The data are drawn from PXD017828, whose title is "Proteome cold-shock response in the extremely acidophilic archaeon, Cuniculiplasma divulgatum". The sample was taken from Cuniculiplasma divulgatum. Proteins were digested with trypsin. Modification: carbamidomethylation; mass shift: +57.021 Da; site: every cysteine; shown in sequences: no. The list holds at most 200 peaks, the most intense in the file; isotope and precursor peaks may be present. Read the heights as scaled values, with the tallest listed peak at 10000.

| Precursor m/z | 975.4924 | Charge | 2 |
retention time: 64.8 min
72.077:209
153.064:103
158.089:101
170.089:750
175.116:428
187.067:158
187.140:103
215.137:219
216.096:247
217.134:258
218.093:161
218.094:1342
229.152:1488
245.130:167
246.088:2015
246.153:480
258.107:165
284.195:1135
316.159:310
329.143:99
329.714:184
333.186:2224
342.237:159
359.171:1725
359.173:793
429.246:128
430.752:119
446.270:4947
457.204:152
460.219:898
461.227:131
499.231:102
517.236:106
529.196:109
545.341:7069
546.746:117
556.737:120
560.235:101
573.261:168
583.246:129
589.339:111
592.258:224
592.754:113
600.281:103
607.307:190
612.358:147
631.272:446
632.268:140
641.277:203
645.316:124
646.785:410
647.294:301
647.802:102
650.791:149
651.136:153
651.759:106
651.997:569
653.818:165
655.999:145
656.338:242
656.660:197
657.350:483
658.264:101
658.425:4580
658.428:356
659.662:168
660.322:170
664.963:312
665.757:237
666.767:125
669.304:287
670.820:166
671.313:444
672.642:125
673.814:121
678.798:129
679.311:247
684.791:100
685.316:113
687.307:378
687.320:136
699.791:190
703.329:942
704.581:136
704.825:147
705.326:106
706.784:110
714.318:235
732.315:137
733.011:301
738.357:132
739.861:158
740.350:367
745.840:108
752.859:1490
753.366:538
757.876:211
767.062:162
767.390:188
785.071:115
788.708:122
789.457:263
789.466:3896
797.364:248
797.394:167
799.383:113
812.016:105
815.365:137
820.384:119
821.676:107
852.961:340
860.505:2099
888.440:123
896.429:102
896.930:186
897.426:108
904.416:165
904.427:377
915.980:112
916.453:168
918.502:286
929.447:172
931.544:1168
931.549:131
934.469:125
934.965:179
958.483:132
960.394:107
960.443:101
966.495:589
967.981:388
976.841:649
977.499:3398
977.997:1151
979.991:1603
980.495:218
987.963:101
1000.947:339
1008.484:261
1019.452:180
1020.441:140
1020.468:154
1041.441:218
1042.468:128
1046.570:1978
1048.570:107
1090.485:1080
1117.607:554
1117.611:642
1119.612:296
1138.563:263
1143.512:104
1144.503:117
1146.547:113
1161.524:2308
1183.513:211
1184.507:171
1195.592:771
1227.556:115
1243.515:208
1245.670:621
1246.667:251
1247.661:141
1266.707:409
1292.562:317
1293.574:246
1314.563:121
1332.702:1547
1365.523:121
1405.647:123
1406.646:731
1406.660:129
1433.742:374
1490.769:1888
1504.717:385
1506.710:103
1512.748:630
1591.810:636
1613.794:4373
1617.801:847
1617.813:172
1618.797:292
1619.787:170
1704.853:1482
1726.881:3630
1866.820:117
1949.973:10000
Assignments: 175.116 = y1 | 215.137 = internal IT | 218.094 = a2 | 245.130 = internal MI | 246.088 = b2 | 246.153 = y2 | 258.107 = internal ADA | 316.159 = y3-NH3 | 333.186 = y3 | 359.173 = b3 | 429.246 = y4-NH3 | 446.270 = y4 | 460.219 = b4 | 461.227 = b4 13C | 499.231 = b5-H2O | 517.236 = b5 | 545.341 = y5 | 600.281 = b6-H2O | 658.425 = y6 | 687.307 = b7-H2O | 789.466 = y7 | 815.365 = b8-H2O | 852.961 = y17(2+) | 860.505 = y8 | 904.416 = b9 | 931.544 = y9 | 966.495 = precursor-H2O(2+) | 1019.452 = b10 | 1046.570 = y10 | 1090.485 = b11 | 1117.607 = y11 | 1143.512 = b12-H2O | 1144.503 = b12-NH3 | 1161.524 = b12 | 1245.670 = y12 | 1246.667 = y12 13C | 1247.661 = y12 13C2 | 1292.562 = b13 | 1293.574 = b13 13C | 1332.702 = y13 | 1405.647 = b14 | 1406.660 = b14 13C | 1433.742 = y14 | 1490.769 = y15 | 1504.717 = b15 | 1591.810 = y16 | 1617.801 = b16 | 1618.797 = b16 13C | 1704.853 = b17 | 1949.973 = precursor
Top hit: NMITGTSQADAAMLVISAR
Probability: 0.99
Alternative assignments: none close
Mods: none
Molecular formula: C80H140N24O28S2
Mass error: -0.4 ppm
Share of listed intensity explained: 56%
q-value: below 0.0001
Source protein: Elongation factor 1-alpha (tuf, A0A1N5VKZ6)
Position in protein: 101-119
Organism: Cuniculiplasma divulgatum
Observed mass: 1948.970 Da
Stretches of unproven order: N1-M2